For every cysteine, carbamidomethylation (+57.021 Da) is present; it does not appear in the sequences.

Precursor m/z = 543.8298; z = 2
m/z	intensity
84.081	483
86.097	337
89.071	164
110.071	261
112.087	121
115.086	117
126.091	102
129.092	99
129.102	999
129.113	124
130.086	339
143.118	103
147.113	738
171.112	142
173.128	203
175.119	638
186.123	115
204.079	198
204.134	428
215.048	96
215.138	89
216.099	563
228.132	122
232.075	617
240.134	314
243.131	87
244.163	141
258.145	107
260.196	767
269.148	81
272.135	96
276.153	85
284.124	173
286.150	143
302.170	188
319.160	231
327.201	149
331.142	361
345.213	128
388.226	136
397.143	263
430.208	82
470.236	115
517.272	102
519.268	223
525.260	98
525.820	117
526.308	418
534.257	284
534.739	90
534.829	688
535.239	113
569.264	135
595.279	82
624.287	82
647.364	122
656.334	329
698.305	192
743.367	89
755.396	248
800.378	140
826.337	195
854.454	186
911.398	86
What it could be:
1. [Acetyl]-KGVITVKDGK (45%)
2. K[Acetyl]GVITVKDGK (45%)
Same sequence; the site is what is uncertain.
Species: Mus musculus
Precursor neutral mass: 1085.645 Da
Peak assignments (best match):
  84.081 imm. K-NH3
  86.097 imm. L/I
  129.102 y1-H2O
  130.086 y1-NH3
  143.118 a1
  147.113 y1
  171.112 b1
  186.123 y2-H2O
  204.134 y2
  228.132 b2
  319.160 y3
  327.201 b3
  534.829 precursor-H2O++
  647.364 y6

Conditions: Sample source (organism): Mus musculus. The sample: strain: C57BL/6; material: jejunum enterocytes. The proteins underwent trypsin digestion. Fragmentation used: HCD.